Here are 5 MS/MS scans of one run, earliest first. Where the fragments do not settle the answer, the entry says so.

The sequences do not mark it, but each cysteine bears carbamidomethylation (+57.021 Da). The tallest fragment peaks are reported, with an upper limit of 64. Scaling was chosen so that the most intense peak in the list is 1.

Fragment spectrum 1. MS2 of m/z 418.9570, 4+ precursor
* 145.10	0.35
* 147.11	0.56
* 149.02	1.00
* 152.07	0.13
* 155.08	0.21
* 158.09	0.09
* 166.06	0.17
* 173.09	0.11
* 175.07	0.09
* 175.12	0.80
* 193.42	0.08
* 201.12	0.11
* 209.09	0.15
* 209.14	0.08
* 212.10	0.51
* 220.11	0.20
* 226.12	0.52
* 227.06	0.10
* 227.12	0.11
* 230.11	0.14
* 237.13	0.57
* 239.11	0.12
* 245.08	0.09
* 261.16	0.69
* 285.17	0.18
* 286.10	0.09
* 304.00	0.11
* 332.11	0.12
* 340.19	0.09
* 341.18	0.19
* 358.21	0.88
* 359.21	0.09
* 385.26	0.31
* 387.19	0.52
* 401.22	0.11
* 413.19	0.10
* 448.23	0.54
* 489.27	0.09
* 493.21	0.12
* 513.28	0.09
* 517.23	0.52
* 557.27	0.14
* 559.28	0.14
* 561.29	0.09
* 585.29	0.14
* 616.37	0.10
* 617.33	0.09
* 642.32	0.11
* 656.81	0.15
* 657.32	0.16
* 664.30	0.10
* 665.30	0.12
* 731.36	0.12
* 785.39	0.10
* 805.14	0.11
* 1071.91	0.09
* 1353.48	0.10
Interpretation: not identified

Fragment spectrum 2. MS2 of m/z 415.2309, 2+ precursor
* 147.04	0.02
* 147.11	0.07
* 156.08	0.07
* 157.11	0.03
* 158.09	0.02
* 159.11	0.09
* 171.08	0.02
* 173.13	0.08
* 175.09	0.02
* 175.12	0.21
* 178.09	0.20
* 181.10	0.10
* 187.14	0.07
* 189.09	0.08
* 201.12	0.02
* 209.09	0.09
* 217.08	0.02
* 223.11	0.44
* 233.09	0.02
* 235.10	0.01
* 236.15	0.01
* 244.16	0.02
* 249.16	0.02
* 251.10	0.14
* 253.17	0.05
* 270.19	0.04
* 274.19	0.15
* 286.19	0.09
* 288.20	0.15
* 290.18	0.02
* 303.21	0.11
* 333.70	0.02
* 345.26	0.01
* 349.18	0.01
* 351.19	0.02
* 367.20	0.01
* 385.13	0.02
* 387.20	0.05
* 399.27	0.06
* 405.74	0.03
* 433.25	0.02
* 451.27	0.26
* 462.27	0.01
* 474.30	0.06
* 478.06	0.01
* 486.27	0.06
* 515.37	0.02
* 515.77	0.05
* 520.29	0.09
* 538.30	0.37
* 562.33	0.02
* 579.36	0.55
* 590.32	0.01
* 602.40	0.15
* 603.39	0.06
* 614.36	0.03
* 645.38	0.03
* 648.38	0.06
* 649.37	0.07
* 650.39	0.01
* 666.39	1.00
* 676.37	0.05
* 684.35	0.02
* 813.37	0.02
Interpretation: [Gln->pyro-Glu]-QPAVYIR, low
Peak identities: 157.11 y1-H2O; 158.09 y1-NH3; 175.12 y1; 181.10 a2; 209.09 b2; 270.19 y2-H2O; 288.20 y2; 433.25 y3-H2O; 451.27 y3

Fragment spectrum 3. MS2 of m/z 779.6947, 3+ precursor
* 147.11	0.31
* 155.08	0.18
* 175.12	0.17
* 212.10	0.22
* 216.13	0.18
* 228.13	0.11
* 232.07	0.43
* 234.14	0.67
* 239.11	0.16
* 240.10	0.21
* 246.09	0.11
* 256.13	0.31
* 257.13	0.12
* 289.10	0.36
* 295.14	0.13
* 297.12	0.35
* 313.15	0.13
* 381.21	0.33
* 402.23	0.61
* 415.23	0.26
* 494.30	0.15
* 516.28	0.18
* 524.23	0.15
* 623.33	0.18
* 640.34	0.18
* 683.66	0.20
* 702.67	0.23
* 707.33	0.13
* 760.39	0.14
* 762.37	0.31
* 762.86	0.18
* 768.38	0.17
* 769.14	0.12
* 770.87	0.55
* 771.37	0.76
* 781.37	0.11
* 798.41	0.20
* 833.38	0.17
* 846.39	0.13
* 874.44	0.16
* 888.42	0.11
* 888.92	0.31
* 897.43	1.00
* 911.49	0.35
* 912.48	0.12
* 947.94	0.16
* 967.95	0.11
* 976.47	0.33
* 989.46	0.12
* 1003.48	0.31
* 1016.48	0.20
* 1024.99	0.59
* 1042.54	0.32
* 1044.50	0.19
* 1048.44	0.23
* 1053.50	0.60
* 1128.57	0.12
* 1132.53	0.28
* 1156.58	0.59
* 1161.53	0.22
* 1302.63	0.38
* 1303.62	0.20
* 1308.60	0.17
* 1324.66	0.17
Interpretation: no reliable match

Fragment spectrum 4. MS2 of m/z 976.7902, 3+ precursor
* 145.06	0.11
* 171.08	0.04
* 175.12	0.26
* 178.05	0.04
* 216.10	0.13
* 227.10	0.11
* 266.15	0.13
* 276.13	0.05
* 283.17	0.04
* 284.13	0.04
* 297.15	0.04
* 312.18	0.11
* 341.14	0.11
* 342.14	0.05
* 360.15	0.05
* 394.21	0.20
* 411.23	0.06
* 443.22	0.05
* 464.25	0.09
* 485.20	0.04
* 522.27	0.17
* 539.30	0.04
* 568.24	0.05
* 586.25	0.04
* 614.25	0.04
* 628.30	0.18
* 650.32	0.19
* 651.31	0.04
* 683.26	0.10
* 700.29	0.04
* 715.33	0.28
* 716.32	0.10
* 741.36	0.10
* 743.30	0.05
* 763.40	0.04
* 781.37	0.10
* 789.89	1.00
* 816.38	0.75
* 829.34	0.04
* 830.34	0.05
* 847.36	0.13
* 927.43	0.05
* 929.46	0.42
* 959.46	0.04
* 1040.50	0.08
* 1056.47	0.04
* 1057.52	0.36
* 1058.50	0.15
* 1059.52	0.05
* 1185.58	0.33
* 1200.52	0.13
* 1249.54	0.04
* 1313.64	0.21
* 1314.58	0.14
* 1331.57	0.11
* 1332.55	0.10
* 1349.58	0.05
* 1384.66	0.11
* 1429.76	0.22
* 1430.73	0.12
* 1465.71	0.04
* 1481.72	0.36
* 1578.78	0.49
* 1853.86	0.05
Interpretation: unassigned

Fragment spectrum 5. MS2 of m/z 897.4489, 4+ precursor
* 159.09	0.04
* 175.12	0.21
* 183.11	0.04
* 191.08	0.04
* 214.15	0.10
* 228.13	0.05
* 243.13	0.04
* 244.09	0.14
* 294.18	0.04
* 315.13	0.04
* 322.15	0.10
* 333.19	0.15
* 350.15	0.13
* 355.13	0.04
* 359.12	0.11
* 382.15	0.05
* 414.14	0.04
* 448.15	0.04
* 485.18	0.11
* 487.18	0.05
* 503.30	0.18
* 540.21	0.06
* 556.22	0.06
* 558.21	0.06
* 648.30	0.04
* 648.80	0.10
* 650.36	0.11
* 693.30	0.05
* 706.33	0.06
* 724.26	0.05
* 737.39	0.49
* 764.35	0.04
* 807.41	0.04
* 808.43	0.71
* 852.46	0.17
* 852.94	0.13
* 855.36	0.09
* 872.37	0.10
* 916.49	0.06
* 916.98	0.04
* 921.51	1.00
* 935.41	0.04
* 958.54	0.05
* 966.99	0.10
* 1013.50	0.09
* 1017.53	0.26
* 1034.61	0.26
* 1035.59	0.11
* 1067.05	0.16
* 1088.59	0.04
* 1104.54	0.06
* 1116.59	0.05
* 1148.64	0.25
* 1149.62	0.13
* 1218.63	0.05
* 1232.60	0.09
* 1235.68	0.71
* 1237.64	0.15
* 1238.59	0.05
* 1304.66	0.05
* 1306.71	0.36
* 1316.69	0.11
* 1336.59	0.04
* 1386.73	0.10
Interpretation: unidentified

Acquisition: The sample originates from Homo sapiens. The sample: material: primary meningeal cells; extract: tryptic digest, total proteome. Cleavage enzyme: trypsin. MS/MS acquired on Q Exactive HF.